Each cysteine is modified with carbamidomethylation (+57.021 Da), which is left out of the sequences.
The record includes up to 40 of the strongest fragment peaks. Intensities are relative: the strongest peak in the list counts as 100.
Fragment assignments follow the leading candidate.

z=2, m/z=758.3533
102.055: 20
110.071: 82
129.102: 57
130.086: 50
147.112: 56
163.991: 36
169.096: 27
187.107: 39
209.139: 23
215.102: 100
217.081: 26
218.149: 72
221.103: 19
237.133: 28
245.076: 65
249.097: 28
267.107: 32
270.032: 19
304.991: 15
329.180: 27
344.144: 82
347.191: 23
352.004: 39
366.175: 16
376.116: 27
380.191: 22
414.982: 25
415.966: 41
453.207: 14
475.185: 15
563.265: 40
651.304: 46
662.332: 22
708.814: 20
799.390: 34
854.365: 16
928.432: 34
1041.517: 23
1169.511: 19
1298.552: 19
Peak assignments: y1 +K 147.112, y2 +A 218.149, y3 +E 347.191, y5 +TD 563.265, y6 +V 662.332, y7 +H 799.390, y8 +E 928.432, y9 +L 1041.517, y11^2 +EM 651.304, y12^2 +D 708.814, b2 +VD 215.102, b3 +E 344.144, b4 +M 475.185, b7 +LEH 854.365, b10 +VTD 1169.511, b11 +E 1298.552, y1-H2O 129.102, y1-NH3 130.086, y3-H2O 329.180, a2 187.107, int. HV-CO 209.139, int. TD 217.081, int. HV 237.133, int. DE 245.076, int. EH-H2O 249.097, int. EH 267.107, int. EHV 366.175, int. DEM 376.116, int. LEH 380.191, int. HVTD 453.207, E immonium 102.055, H immonium 110.071
Peptide candidates:
  VDEMLEHVTDEAK: 99%
Chemical formula: C63H102N16O25S | Matched intensity: 84%

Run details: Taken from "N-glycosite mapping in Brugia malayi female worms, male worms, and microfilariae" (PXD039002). Derived from Brugia malayi. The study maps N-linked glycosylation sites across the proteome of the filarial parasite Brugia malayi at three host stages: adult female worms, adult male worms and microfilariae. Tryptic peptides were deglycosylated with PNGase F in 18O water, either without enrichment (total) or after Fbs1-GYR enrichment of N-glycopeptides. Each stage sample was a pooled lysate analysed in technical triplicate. The protease used was trypsin. Instrument used: Q Exactive. Fragmentation used: HCD.